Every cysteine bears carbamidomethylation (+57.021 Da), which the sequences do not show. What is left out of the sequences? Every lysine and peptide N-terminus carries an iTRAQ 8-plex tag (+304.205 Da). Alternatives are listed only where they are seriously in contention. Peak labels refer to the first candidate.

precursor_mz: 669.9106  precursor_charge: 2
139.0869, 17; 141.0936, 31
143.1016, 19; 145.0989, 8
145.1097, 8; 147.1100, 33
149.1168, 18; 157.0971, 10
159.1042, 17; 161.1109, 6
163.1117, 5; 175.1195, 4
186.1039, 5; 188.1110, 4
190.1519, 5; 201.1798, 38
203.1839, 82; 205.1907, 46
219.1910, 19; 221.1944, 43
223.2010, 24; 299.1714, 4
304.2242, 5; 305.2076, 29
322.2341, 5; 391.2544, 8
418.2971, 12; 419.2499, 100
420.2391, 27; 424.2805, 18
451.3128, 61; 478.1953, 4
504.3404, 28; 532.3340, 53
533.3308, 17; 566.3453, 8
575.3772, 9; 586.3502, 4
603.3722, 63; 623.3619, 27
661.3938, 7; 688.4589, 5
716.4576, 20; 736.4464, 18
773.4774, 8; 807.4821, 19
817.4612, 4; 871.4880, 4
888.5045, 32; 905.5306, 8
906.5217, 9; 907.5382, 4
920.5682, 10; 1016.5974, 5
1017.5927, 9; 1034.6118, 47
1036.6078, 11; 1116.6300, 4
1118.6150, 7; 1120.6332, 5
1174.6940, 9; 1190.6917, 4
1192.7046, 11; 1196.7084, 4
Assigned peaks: 451.3128 [y1] | 566.3453 [y2] | 623.3619 [y3] | 736.4464 [y4] | 807.4821 [y5] | 920.5682 [y6] | 419.2499 [b1] | 532.3340 [b2] | 603.3722 [b3] | 716.4576 [b4] | 773.4774 [b5] | 888.5045 [b6] | 586.3502 [b3-NH3] | 391.2544 [a1] | 504.3404 [a2] | 575.3772 [a3] | 688.4589 [a4] | 661.3938 [p-NH3²⁺]
Top hit: NLALGDK [high, 99%]
Modified residues: only the fixed ones | Error: -4.6 ppm | Explained intensity: 41% | Backbone bonds with an ion: 6 of 6 | Order not shown by the fragments: none

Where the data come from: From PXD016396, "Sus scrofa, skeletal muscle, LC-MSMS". The sample is from Sus scrofa domesticus. Recorded for this sample: run type: fraction series; strain: Duroc x Landrace x Large White crossbred; material: longissimus dorsi skeletal muscle; multiplexed diets: control (1.31% lysine), lysine deficiency (0.83% lysine), lysine rescue, pooled reference; fraction: 12. Digestion protease: trypsin. MS instrument: Orbitrap Fusion | fragmentation: HCD.